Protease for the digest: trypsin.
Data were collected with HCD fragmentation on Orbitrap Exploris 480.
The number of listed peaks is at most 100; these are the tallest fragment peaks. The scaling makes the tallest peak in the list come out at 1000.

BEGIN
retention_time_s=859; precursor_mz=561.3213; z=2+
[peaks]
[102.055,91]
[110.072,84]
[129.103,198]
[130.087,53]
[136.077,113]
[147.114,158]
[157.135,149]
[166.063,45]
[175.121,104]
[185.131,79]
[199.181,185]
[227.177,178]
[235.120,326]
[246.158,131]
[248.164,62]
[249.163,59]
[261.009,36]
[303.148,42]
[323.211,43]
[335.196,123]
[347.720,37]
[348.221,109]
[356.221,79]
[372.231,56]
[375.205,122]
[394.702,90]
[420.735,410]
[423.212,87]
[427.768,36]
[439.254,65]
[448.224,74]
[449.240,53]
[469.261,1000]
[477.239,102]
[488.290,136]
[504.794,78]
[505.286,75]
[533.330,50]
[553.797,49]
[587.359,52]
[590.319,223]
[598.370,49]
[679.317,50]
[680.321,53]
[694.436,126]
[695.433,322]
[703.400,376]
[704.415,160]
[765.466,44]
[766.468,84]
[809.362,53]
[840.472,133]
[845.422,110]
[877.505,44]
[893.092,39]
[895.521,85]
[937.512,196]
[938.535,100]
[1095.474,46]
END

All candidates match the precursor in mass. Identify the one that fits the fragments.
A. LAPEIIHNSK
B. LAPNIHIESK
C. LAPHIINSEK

Option C.

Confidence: high
Explained peaks: {"y1": 147.11, "y4": 477.24, "y5": 590.32, "y6": 703.40, "y7": 840.47, "y7(2+)": 420.74, "y8": 937.51, "y8(2+)": 469.26, "b2": 185.13, "b6(2+)": 323.21, "y1-18": 129.10, "y1-17": 130.09, "a2": 157.14, "internal-II-28": 199.18, "internal-II": 227.18, "internal-PH": 235.12, "imm. E": 102.06, "imm. H": 110.07}